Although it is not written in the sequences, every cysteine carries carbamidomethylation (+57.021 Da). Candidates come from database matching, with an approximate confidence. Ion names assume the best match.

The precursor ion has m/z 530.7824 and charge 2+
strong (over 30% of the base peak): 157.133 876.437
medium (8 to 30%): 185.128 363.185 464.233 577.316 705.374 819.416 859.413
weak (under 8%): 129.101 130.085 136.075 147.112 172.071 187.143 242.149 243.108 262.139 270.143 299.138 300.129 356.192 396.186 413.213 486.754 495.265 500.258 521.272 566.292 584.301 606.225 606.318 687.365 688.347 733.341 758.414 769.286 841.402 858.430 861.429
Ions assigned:
876.437 → y8+
157.133 → a2+
464.233 → y4+
185.128 → b2+
577.316 → y5+
363.185 → y3+
819.416 → y7+
859.413 → y8-NH3+
705.374 → y6+
147.112 → y1+
300.129 → internal GNQ
129.101 → y1-H2O+
688.347 → y6-NH3+
262.139 → y2+
130.085 → y1-NH3+
242.149 → b3+
413.213 → internal LGNQ
495.265 → y9++
172.071 → internal GN
858.430 → y8-H2O+
356.192 → b4+
687.365 → y6-H2O+
486.754 → y9-NH3++
243.108 → internal NQ
Likeliest peptide: ALGNQLTTDK - 99%
Molecular formula: C44H77N13O17 | Precursor mass error: -5.5 ppm | Backbone bonds with an ion: 9 of 9 | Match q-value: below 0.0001 | Source protein: DNA topoisomerase (ATP-hydrolyzing) (Fjoh_2475, A5FH14) | Location: 851-860 | Precursor neutral mass: 1059.550 Da

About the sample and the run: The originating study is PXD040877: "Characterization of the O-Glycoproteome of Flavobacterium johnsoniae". Derived from Flavobacterium johnsoniae UW101. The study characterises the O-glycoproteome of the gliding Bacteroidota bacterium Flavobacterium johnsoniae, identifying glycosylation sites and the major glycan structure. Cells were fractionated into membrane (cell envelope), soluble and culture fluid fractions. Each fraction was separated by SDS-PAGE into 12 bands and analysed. Sample details: strain: UW101; material: soluble fraction; extract: SDS-PAGE gel bands, trypsin digest. Protein digestion was performed with trypsin. The peptides were measured on Orbitrap Fusion Lumos.